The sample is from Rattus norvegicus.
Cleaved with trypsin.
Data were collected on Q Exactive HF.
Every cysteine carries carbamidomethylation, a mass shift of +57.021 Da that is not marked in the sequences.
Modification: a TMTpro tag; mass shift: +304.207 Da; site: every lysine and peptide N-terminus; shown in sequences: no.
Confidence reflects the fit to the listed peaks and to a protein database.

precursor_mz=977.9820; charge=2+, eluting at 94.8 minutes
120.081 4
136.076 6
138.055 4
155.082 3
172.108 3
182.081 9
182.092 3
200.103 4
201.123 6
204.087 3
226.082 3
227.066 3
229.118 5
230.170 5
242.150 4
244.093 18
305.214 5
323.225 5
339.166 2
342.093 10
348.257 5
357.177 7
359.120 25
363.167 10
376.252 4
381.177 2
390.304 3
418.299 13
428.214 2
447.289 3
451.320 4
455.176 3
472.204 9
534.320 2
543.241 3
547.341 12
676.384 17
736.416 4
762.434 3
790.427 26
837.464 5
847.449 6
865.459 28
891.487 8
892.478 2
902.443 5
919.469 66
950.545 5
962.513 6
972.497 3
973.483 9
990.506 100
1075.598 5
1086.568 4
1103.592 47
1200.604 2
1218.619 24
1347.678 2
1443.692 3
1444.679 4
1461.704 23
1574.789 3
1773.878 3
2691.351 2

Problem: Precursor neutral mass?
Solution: 1953.949 Da, where the mass equals 2 times (m/z − 1.00728).

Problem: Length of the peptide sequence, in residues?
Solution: 14 residues.

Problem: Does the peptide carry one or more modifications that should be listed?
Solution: No reportable modification.

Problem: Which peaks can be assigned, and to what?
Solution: 136.076 is immonium Y; 172.108 is int. QA-28; 182.081 is y1; 200.103 is int. QA; 201.123 is int. ID-28; 226.082 is int. EN-18; 229.118 is int. ID; 242.150 is int. LQ; 244.093 is int. EN; 305.214 is intact tag; 357.177 is int. IDQ; 359.120 is int. DQD; 363.167 is y3-18; 381.177 is y3; 390.304 is a1; 418.299 is b1; 428.214 is int. NEAI; 472.204 is int. IDQD; 547.341 is b2; 676.384 is b3; 762.434 is a4; 790.427 is b4; 902.443 is b5-17; 919.469 is b5; 962.513 is a6; 972.497 is b6-18; 973.483 is b6-17; 990.506 is b6; 1075.598 is a7; 1086.568 is b7-17; 1103.592 is b7; 1200.604 is b8-18; 1218.619 is b8; 1443.692 is b10-18; 1444.679 is b10-17; 1461.704 is b10; 1574.789 is b11; 1773.878 is b13

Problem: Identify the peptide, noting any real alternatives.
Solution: LEENEAIDQDLQAY (confidence 99%)

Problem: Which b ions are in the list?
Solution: b1, b2, b3, b4, b5, b6, b7, b8, b10, b11 and b13.

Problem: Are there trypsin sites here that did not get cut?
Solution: None were missed.

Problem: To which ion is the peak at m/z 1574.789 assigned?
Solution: m/z 1574.789: b11, the first 11 residues (LEENEAIDQDL), charge 1+.

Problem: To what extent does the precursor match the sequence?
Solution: The deviation from the calculated m/z of 977.9819 is +0.1 ppm.